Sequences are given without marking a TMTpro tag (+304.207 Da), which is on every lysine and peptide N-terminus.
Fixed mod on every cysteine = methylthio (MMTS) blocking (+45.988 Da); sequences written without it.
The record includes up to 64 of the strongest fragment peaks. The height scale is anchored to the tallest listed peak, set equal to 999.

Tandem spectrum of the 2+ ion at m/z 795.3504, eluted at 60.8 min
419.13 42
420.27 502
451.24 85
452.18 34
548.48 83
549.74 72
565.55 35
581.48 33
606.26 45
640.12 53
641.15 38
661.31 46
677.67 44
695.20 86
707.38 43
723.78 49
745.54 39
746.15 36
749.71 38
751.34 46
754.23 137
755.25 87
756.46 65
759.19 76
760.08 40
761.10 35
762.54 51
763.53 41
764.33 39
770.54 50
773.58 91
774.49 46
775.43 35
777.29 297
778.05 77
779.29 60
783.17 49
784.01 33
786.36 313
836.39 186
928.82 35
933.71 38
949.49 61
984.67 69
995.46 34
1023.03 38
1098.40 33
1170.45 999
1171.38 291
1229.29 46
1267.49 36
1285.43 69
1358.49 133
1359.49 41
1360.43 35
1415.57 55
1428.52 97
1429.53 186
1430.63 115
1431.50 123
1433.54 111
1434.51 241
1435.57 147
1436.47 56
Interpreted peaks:
m/z 1170.45: y_10+
m/z 420.27: b_1+
m/z 786.36: precursor-H2O++
m/z 1171.38: y_10+ isotope
m/z 836.39: b_5+
m/z 754.23: y_6+
m/z 1358.49: b_9+
m/z 755.25: y_6+ isotope
m/z 548.48: y_9-H2O++
m/z 949.49: b_6+
m/z 1415.57: b_10+
m/z 606.26: b_3+
m/z 707.38: b_4+
m/z 1359.49: b_9+ isotope
m/z 1098.40: b_7+
Best match: N[Deamidated]GETELCMEGR - high
Modifications: deamidation on N1
Precursor error: +0.4 ppm
Source protein: Activator of 90 kDa heat shock protein ATPase homolog 1 (AHSA1, O95433)
Protein's organism: Homo sapiens
Measured neutral mass: 1588.686 Da

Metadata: The sample originates from Homo sapiens. The digest was prepared with trypsin. Spectra were acquired by CID fragmentation; the instrument was Orbitrap Fusion Lumos. MS2 resolution: low (0.5 m/z tolerance).